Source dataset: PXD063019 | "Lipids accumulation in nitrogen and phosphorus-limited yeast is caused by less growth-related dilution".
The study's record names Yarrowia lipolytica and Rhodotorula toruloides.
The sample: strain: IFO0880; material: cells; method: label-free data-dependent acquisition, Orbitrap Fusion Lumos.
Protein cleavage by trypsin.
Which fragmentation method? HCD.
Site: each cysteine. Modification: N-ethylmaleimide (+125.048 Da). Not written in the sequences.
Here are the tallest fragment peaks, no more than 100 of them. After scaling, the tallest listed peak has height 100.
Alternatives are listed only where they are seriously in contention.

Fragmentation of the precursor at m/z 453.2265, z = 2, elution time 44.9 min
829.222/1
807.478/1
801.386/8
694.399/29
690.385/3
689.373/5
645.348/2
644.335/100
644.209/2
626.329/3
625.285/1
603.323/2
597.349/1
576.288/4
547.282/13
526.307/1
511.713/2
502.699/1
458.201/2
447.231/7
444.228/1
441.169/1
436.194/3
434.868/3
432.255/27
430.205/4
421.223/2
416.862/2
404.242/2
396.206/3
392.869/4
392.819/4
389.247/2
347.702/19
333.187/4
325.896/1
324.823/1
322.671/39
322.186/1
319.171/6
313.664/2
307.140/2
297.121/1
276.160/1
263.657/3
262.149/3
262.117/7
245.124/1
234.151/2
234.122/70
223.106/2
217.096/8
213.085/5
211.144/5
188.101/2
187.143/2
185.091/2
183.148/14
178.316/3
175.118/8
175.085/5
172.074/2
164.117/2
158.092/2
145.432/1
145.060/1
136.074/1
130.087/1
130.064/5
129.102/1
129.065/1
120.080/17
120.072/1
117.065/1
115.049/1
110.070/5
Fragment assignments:
117.065 int. GS-CO
120.080 immonium F
145.060 int. GS
158.092 y1-NH3+
175.118 y1+
185.091 int. PD-CO
213.085 int. PD
234.122 a2+
245.124 y2-NH3+
262.117 b2+
262.149 y2+
313.664 y6-H2O++
319.171 y3+
322.671 y6++
396.206 y7++
432.255 y4+
547.282 y5+
626.329 y6-H2O+
644.335 y6+
Best match: NFPDLGSR (0.99)
Monoisotopic mass: 904.4403 Da; Order taken from the database: none